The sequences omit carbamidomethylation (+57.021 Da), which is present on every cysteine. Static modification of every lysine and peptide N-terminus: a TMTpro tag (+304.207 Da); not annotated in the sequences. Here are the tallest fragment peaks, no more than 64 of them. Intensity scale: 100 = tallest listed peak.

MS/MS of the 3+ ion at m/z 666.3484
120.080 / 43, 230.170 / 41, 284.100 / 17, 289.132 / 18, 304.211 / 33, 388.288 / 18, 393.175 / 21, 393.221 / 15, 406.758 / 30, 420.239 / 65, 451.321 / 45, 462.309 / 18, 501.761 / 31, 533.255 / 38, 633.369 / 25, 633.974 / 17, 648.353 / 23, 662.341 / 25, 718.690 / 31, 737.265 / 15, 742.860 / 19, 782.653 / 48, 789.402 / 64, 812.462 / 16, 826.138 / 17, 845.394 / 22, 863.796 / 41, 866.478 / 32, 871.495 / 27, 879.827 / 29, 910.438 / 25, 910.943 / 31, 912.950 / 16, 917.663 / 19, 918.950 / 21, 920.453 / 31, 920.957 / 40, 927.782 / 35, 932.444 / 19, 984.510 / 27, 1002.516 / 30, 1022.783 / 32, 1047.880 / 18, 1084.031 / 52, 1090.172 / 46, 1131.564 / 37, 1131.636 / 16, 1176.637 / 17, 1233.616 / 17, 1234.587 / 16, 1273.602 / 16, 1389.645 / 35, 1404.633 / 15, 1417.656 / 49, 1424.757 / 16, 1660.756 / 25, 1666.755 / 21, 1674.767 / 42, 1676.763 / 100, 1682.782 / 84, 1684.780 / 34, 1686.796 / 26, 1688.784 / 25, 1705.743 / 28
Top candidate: DWFIEMPTEAK and a sodium ion in place of a proton (+21.982 Da), position not fixed by the fragments
ID confidence: very likely
Also possible: none in contention
Protein match: Microtubule-associated protein 2 (MAP2, P11137)
Peak annotations:
* 120.080 = imm F
* 420.239 = b1
* 451.321 = y1
* 501.761 = y6++
* 789.402 = y10++
* 866.478 = b4
* 871.495 = y5
* 984.510 = y6-H2O
* 1002.516 = y6
* 1131.564 = y7

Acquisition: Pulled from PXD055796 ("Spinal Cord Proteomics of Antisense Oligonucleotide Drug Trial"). Origin (species): Homo sapiens. Conditions of this sample: run type: fraction series; material: spinal cord tissue; extract: high-pH reversed-phase peptide fraction; fraction: 86. The protein sample was treated with trypsin for digestion. Precursors were fragmented using HCD; instrument: Orbitrap Astral.